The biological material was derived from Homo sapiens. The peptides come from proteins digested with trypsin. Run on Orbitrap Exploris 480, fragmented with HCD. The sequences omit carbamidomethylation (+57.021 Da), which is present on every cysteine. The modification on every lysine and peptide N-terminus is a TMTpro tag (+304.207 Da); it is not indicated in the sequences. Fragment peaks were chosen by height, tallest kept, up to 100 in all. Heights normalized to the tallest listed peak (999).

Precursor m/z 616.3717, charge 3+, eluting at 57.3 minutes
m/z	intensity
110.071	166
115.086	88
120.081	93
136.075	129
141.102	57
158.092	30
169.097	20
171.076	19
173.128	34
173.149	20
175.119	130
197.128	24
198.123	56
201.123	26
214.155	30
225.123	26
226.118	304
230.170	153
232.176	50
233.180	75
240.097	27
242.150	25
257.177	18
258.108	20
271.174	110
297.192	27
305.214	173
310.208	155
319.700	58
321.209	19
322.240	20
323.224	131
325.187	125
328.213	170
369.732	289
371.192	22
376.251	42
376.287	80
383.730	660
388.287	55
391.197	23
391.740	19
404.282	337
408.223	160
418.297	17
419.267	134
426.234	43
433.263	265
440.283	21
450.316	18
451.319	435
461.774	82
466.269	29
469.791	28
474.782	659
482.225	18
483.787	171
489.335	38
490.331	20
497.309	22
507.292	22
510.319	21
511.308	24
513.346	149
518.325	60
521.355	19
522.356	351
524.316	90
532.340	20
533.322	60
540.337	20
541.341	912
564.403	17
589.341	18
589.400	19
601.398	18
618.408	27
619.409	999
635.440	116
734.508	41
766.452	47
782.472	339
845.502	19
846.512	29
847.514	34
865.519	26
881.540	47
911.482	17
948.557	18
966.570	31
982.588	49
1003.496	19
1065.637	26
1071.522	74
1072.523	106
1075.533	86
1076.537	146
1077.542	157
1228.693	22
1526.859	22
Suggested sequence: VHPQVTVYPAK
Match confidence: 0.99
Monoisotopic mass: 1846.0962 Da
Precursor error: -1.6 ppm
Share of listed intensity explained: 69%
Backbone bonds with an ion: 10 of 10
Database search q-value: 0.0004
From protein: HLA class II histocompatibility antigen, DR beta 3 chain (HLA-DRB3, P79483)
Position in protein: 124-134
Measured neutral mass: 1846.093 Da
Stretches of unproven order: none
Marked peaks: 619.409: y3, 541.341: b2, 383.730: b4²⁺, 474.782: b6-H2O²⁺, 451.319: y1, 522.356: y2, 782.472: y4, 404.282: b1, 226.118: int(PQ), 433.263: b5²⁺, 305.214: intact tag, 483.787: b6²⁺, 110.071: imm(H), 310.208: y3²⁺, 513.346: a2, 136.075: imm(Y), 325.187: int(PQV), 271.174: b2²⁺, 524.316: b7-H2O²⁺, 376.287: a1, 533.322: b7²⁺, 319.700: b3²⁺, 141.102: int(PA-CO), 198.123: int(PQ-CO), 982.588: y6, 766.452: b4, 881.540: y5, 426.234: int(PQVT), 847.514: b5-H2O, 173.128: int(VT-CO), 966.570: b6, 201.123: int(VT), 865.519: b5, 1065.637: b7, 1228.693: b8, 169.097: int(PA), 391.740: y4²⁺, 601.398: y3-H2O, 948.557: b6-H2O